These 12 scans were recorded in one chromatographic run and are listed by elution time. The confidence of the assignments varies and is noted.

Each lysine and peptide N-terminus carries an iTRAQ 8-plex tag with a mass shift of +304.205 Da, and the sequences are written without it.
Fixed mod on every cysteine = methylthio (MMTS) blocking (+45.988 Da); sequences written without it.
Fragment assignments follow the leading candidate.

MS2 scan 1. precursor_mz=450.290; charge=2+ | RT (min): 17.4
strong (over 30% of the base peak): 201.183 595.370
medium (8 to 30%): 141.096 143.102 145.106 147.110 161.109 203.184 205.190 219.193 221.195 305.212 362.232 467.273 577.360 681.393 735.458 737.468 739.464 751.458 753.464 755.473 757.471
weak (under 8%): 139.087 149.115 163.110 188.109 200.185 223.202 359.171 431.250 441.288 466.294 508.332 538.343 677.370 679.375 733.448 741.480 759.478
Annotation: no assignments
Top candidate: no reliable match

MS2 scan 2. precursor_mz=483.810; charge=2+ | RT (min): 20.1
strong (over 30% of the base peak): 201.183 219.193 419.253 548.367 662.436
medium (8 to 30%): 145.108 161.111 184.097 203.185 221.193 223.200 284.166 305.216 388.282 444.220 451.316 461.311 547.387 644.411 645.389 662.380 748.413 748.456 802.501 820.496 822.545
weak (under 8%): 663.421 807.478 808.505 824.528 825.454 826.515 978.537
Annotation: no assignments
Top candidate: unassigned

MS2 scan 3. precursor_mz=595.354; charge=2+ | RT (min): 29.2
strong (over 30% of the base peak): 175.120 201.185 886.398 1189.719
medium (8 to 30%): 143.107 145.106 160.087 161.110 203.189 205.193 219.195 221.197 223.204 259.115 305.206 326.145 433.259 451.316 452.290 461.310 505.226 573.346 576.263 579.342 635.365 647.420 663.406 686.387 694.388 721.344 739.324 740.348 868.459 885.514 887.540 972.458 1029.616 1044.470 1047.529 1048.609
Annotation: no assignments
Top candidate: not identified

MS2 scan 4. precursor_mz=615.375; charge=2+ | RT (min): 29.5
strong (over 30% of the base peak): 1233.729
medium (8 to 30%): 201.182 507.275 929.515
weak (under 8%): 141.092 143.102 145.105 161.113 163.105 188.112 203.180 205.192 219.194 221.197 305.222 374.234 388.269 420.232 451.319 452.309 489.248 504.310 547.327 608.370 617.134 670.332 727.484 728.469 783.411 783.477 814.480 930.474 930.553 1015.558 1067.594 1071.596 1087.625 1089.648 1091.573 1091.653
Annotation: no assignments
Top candidate: no peptide assigned

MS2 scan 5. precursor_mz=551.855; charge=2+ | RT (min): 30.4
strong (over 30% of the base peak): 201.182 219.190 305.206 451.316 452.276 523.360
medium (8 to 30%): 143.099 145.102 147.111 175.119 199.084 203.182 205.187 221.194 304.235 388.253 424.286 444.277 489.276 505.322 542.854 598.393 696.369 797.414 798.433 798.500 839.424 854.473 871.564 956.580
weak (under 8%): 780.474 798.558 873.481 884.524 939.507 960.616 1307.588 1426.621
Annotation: no assignments
Top candidate: no peptide assigned

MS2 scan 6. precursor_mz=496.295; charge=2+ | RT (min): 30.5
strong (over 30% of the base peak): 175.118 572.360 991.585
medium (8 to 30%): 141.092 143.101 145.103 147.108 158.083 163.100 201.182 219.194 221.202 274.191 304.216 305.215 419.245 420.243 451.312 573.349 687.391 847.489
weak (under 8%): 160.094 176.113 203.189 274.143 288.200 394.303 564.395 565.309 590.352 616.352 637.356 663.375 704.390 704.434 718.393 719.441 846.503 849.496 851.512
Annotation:
  175.118 y1 +R
  288.200 y2 +L
  572.360 y6
  420.243 b1 +D
  590.352 b3 +VA
  704.390 b5 +GG
  991.585 prec
  305.215 whole tag
Top candidate: DVAGGLR, probability 0.25

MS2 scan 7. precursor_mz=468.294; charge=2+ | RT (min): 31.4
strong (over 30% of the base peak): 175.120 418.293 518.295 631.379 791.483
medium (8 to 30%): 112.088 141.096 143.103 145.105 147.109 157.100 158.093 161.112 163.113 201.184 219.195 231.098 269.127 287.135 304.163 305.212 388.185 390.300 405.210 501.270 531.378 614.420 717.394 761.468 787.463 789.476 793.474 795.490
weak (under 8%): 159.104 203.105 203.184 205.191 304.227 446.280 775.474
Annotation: no assignments
Top candidate: no peptide assigned

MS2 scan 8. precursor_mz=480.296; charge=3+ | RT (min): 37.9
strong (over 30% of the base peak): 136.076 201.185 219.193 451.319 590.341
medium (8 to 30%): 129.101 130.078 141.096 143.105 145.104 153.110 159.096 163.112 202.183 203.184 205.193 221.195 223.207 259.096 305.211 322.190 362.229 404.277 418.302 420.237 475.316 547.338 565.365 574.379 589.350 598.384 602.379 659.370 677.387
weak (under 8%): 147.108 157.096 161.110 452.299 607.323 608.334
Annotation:
  451.319 y1 +K
  322.190 y6 3+
  362.229 b1 +G
  475.316 b2 +L
  590.341 b3 +D
  305.211 whole tag
Top candidate: GLDIEGVK, probability 0.35

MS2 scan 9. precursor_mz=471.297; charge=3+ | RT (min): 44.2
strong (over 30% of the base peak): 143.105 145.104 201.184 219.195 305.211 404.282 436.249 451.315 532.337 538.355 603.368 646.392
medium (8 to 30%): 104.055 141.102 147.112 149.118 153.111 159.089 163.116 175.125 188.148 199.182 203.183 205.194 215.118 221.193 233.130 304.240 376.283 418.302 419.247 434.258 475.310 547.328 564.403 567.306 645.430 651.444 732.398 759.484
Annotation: no assignments
Top candidate: no peptide assigned

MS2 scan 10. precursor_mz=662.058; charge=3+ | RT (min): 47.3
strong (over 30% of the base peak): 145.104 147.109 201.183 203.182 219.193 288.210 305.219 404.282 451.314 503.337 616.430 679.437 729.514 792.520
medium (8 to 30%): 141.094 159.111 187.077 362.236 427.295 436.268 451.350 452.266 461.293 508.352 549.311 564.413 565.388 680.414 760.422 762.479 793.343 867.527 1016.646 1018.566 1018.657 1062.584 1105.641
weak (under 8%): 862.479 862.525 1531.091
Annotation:
  451.314 y1 +K
  564.413 y2 +L
  679.437 y3 +D
  867.527 y5 +ST
  549.311 y7 2+ +ET
  404.282 b1 +V
  616.430 b3 +VL
  729.514 b4 +L
  1016.646 b7 +TGE
  762.479 y4-H2O
  427.295 internal VLLT
Top candidate: VVLLTGETSTDLK, probability 0.80

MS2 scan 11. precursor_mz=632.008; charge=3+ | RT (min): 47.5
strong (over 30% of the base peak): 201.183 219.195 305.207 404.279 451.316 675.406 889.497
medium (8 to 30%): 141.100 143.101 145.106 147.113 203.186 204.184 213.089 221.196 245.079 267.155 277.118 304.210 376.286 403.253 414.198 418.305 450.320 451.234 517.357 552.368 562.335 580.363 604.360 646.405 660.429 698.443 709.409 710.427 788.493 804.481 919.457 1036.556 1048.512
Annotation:
  451.316 y1 +K
  552.368 y2 +T
  404.279 b1 +V
  919.457 b6
  1048.512 b7 +E
  376.286 a1
Top candidate: VDEGVDEFFTK, probability 0.65

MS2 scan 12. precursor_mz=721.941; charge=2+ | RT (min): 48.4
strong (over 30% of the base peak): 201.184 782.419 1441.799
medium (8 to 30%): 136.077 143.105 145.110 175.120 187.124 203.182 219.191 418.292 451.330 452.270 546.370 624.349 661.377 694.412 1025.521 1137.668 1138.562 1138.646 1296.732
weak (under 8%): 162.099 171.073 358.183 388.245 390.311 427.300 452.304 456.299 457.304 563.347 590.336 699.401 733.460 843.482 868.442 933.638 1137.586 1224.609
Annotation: no assignments
Top candidate: not identified

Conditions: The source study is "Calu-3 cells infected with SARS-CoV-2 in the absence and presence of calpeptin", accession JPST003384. The material is from Homo sapiens. Sample details: strain: Calu-3; material: cells. Protease for the digest: trypsin. Spectrometer: TripleTOF 5600.